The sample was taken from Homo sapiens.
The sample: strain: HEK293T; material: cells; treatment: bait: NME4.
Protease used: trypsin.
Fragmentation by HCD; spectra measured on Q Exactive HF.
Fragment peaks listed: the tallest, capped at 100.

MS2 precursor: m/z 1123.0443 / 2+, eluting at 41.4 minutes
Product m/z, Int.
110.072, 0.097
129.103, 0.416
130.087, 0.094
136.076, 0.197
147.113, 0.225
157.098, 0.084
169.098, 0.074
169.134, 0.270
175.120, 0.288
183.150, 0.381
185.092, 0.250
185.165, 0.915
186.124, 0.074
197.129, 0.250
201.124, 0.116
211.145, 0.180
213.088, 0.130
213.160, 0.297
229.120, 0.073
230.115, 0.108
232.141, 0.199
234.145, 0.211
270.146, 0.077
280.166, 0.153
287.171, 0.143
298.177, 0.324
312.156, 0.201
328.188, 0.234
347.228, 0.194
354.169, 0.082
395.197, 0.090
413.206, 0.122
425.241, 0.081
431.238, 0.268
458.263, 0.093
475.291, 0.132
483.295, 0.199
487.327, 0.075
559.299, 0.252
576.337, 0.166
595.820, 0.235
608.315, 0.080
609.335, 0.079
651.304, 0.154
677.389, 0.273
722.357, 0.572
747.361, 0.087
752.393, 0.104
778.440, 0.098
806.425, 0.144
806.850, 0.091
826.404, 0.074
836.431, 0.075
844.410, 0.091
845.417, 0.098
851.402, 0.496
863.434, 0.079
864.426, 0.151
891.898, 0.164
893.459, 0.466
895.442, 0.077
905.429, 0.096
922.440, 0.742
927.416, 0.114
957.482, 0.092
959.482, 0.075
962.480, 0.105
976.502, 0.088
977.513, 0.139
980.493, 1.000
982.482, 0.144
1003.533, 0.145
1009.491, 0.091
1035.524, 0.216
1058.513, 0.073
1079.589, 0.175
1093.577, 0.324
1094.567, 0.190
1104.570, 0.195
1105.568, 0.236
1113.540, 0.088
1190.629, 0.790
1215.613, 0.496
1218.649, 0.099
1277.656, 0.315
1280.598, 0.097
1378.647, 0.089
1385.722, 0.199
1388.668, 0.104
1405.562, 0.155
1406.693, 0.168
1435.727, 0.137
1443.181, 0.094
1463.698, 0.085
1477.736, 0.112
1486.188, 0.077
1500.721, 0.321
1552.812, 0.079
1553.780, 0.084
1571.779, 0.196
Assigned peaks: 175.120 y1, 609.335 y5, 1003.533 y9, 1215.613 y11, 608.315 y11++, 1385.722 y13, 1571.779 y15, 1553.780 y15-H2O, 962.480 y18-H2O++, 891.898 b17-NH3++, 927.416 b18-NH3++, 110.072 immonium H, 136.076 immonium Y
Possible peptides:
- MTAQELAN(deam)GIPDSGHLYASIR [60%]
- none of these [40%]